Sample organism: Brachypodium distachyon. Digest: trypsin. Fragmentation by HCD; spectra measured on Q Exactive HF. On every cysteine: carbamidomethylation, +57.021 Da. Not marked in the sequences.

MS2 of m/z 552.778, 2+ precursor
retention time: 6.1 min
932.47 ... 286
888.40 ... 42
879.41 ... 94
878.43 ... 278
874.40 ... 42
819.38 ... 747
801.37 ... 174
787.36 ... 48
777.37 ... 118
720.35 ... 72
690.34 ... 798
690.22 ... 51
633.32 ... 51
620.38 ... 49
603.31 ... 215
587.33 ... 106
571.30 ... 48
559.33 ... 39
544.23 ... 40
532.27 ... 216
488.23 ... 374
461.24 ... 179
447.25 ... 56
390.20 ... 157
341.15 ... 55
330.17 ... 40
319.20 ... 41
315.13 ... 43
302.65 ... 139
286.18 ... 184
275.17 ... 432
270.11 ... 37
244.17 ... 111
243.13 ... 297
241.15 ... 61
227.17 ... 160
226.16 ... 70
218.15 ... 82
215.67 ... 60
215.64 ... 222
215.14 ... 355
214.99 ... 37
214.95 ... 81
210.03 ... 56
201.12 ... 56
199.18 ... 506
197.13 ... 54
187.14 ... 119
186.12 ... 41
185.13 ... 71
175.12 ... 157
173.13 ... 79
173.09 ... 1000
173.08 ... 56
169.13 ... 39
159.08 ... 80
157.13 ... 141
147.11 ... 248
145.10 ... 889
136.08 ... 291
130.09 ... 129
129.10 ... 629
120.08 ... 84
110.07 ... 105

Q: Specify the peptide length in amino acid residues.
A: Residues: 12.

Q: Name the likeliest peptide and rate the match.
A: TAIESAAADGAK (prob. 90%)

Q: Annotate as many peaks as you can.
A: y1-H2O (129.10), y1-NH3 (130.09), a2 (145.10), y1 (147.11), AI-CO internal (157.13), SA internal (159.08), b2 (173.09), AI internal (185.13), y2-NH3 (201.12), IE-CO internal (215.14), y2 (218.15), IE internal (243.13), y3 (275.17), b3 (286.18), AADG internal (315.13), IES internal (330.17), y4 (390.20), y5 (461.24), y6 (532.27), y7 (603.31), y8 (690.34), y9-H2O (801.37), y9 (819.38), y10 (932.47)

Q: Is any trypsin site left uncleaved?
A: Zero missed sites.

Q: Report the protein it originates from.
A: CN hydrolase domain-containing protein (LOC100833460, I1H946), residues 88 to 99; number of other genes with the same peptide: 1.

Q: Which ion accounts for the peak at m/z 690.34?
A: The signal at m/z 690.34 is annotated y8: the last 8 residues (SAAADGAK), charge 1+.